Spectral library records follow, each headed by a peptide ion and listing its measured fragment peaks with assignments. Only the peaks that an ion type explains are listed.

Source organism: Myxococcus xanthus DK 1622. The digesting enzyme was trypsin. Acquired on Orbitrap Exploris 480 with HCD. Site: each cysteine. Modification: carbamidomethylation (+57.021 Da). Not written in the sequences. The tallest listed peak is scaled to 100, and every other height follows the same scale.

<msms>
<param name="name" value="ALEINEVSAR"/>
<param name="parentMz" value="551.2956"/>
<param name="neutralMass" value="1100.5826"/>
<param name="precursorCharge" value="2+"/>
<mz_values>314.171 333.188 432.257 543.291 561.298 675.342 788.427 917.468</mz_values>
<intensity_values>39 27 28 10 21 100 76 83</intensity_values>
<ann>"b3" "y3" "y4" "y5-H2O" "y5" "y6" "y7" "y8"</ann>
</msms>
Est. probability: 90%

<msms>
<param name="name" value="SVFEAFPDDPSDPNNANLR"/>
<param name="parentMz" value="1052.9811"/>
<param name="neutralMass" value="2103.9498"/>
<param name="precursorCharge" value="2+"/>
<mz_values>277.117 316.163 328.113 334.174 348.156 402.250 445.207 463.217 506.258 516.244 534.254 627.224 663.316 681.321 712.819 786.359 798.422 1097.535 1212.544 1327.579 1424.644 1571.708 1642.726</mz_values>
<intensity_values>12 4 4 8 23 3 9 9 7 24 23 7 10 8 19 18 40 39 10 6 100 13 11</intensity_values>
<ann>"FE internal" "b3-H2O" "PDD internal" "b3" "FEA internal" "y3" "b4-H2O" "b4" "a5" "b5-H2O" "b5" "PDDPSD internal" "b6-H2O" "b6" "y13++" "y14++" "y7" "y10" "y11" "y12" "y13" "y14" "y15"</ann>
</msms>
Est. probability: 99%

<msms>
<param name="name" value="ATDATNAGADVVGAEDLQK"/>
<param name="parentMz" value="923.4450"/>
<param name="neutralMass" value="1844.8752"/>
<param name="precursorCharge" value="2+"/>
<mz_values>258.144 270.108 275.171 287.135 288.119 331.161 341.145 358.172 359.156 388.255 432.211 442.190 460.204 486.220 503.283 556.235 557.222 574.247 627.273 628.260 632.324 645.284 685.277 702.301 703.364 755.335 760.383 773.345 859.451 871.350 888.363 914.440 914.936 958.520 969.432 970.415 987.437 1069.484 1073.546 1144.584 1201.606 1272.643 1369.659 1386.687 1487.733 1488.735</mz_values>
<intensity_values>6 20 10 6 34 6 6 6 18 10 4 14 13 5 16 11 11 10 12 18 17 24 7 4 10 4 75 4 44 4 7 5 11 21 5 6 5 5 37 21 100 38 5 33 17 18</intensity_values>
<ann>"y2-NH3" "b3-H2O" "y2" "ATN internal" "b3" "a4" "b4-H2O" "ATNA internal" "b4" "y3" "a5" "b5-H2O" "b5" "EDLQ internal" "y4" "b6-H2O" "b6-NH3" "b6" "b7-H2O" "b7-NH3" "y5" "b7" "b8-NH3" "b8" "y6" "b9-H2O" "y7" "b9" "y8" "b10-NH3" "b10" "precursor-H2O++" "precursor-NH3++" "y9" "b11-H2O" "b11-NH3" "b11" "b12-NH3" "y10" "y11" "y12" "y13" "y14-NH3" "y14" "y15" "y15 M+1"</ann>
</msms>
Est. probability: 99%